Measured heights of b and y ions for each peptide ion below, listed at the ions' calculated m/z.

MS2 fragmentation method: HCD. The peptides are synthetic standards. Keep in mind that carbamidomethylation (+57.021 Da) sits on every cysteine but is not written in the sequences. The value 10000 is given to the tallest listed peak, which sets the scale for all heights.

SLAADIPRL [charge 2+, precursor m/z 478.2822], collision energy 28
868.525|26 (y8);
755.441|10000 (y7);
684.404|4136 (y6);
613.367|3401 (y5);
571.309|133 (b6);
498.340|2391 (y4);
458.225|229 (b5);
434.766|55 (y8++);
385.256|2063 (y3);
378.224|138 (y7++);
343.198|429 (b4);
342.706|40 (y6++);
288.203|66 (y2);
272.160|1931 (b3);
201.123|4973 (b2);
132.102|42 (y1)

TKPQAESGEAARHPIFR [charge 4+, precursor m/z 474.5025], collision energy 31
784.900|2817 (y14++);
720.871|7285 (y13++);
685.352|2454 (y12++);
620.831|4421 (y11++);
577.315|2465 (y10++);
555.953|10000 (y15+++);
484.283|1131 (y8++);
266.666|2043 (y4++);
230.150|2324 (b2);
175.119|2421 (y1)

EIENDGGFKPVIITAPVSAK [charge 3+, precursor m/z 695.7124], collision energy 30
1095.677|3357 (y11);
922.002|5625 (y18++);
899.556|1909 (y9);
857.480|2947 (y17++);
800.459|2169 (y16++);
786.472|4795 (y8);
742.945|2408 (y15++);
673.388|10000 (y7);
612.390|682 (y12++);
572.340|3811 (y6);
548.342|444 (y11++);
501.303|6387 (y5);
372.177|625 (b3);
337.198|617 (y7++);
305.182|2325 (y3);
251.155|859 (y5++);
243.134|3228 (b2);
218.150|389 (y2);
147.113|2810 (y1)

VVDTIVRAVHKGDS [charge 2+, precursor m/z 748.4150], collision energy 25
1297.686|538 (y12);
1090.637|2537 (b10);
968.527|1008 (y9);
953.578|2263 (b9);
869.459|410 (y8);
854.509|377 (b8);
713.358|335 (y7);
698.881|484 (y13++);
695.894|6289 (b13++);
649.347|1235 (y12++);
638.380|1698 (b12++);
609.870|10000 (b11++);
591.833|2253 (y11++);
543.252|1665 (y5);
415.219|401 (b4);
406.193|3401 (y4);
314.171|299 (b3);
199.144|382 (b2)

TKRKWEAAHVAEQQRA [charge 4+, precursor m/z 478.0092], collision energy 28
801.421|654 (y7);
702.353|3447 (y6);
698.342|750 (y12++);
631.316|532 (y5);
605.302|1215 (y11++);
604.338|1368 (b10++);
603.327|1409 (y15+++);
560.629|954 (y14+++);
554.804|10000 (b9++);
514.346|282 (b4);
502.273|437 (y4);
486.275|815 (b8++);
469.921|377 (b12+++);
469.744|1333 (y8++);
415.238|423 (b6++);
403.228|531 (b10+++);
401.214|1066 (y7++);
386.251|196 (b3);
370.205|1936 (b9+++);
350.716|496 (b5++);
257.677|353 (b4++)

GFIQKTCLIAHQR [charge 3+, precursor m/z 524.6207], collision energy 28
1132.618|90 (b10);
1126.615|327 (y9);
1061.581|151 (b9);
998.520|908 (y8);
948.497|1759 (b8);
897.472|625 (y7);
835.413|1082 (b7);
757.917|57 (y12++);
737.442|480 (y6);
699.372|205 (b12++);
684.382|9385 (y11++);
675.382|502 (b6);
635.342|304 (b11++);
627.840|7441 (y10++);
624.358|3765 (y5);
574.335|199 (b5);
566.813|81 (b10++);
563.811|6577 (y9++);
531.294|264 (b9++);
511.274|10000 (y4);
499.764|2190 (y8++);
474.752|729 (b8++);
449.240|447 (y7++);
446.240|481 (b4);
440.236|3755 (y3);
418.210|511 (b7++);
369.224|303 (y6++);
318.181|1301 (b3);
312.682|1196 (y5++);
303.178|1293 (y2);
256.140|1415 (y4++);
220.622|1072 (y3++);
205.097|3550 (b2);
175.119|767 (y1)

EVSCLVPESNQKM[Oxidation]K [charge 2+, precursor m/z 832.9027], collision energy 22
1518.693|130 (b13);
1436.687|205 (y12);
1371.657|145 (b12);
1189.625|422 (y10);
1076.541|1399 (y9);
977.472|10000 (y8);
880.419|125 (y7);
768.381|226 (y13++);
759.850|112 (b13++);
751.377|360 (y6);
718.847|2177 (y12++);
688.333|3262 (b6);
675.331|454 (y11++);
589.265|2037 (b5);
538.774|151 (y9++);
489.240|173 (y8++);
476.181|313 (b4);
294.148|224 (y2);
147.113|105 (y1)

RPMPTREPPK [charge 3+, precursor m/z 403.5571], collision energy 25
1052.556|62 (y9);
824.462|228 (y7);
727.410|46 (y6);
531.779|408 (b9++);
526.781|547 (y9++);
483.253|7583 (b8++);
478.255|76 (y8++);
470.261|94 (y4);
434.727|10000 (b7++);
412.735|154 (y7++);
385.202|322 (b3);
370.205|550 (b6++);
341.218|1542 (y3);
254.161|472 (b2);
244.166|486 (y2);
193.104|54 (b3++);
147.113|165 (y1)